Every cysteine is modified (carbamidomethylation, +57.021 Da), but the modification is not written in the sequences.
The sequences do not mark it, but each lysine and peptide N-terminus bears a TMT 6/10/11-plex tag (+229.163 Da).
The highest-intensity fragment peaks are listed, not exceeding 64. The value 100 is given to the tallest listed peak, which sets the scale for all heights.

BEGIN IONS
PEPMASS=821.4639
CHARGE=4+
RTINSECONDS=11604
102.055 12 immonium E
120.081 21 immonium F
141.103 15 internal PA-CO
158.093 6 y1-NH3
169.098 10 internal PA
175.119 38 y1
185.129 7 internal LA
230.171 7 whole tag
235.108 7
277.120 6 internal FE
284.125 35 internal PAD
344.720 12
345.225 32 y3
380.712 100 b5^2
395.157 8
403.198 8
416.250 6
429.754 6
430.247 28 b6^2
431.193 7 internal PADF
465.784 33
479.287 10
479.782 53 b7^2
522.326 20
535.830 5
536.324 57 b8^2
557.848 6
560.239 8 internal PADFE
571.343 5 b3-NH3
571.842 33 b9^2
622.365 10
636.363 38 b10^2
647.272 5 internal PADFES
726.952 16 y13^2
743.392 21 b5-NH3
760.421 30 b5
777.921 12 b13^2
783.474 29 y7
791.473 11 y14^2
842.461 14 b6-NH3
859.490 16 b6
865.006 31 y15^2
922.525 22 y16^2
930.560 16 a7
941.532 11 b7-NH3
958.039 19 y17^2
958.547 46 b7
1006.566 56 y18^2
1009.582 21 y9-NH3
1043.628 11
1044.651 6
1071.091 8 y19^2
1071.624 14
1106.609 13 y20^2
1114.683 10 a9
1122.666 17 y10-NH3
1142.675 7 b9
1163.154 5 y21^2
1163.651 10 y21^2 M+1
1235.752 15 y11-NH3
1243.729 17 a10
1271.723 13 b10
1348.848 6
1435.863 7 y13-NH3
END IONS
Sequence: TRTGDVVLAEPADFESLLLSRPVLEGLR
Probability: 99%
Alternative assignments: n/a
Mods: only the fixed ones
Monoisotopic mass: 3281.8186 Da
Precursor error: +2.4 ppm
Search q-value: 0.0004

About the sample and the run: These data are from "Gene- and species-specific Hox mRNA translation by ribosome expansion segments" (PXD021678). The analysed material came from Mus musculus. The sample: strain: C3H/10T1/2; material: cell lysate; extract: 4xS1m aptamer RNA pulldown, RNase A eluate. The protease here was trypsin. Instrument = LTQ Orbitrap Elite; fragmentation = HCD.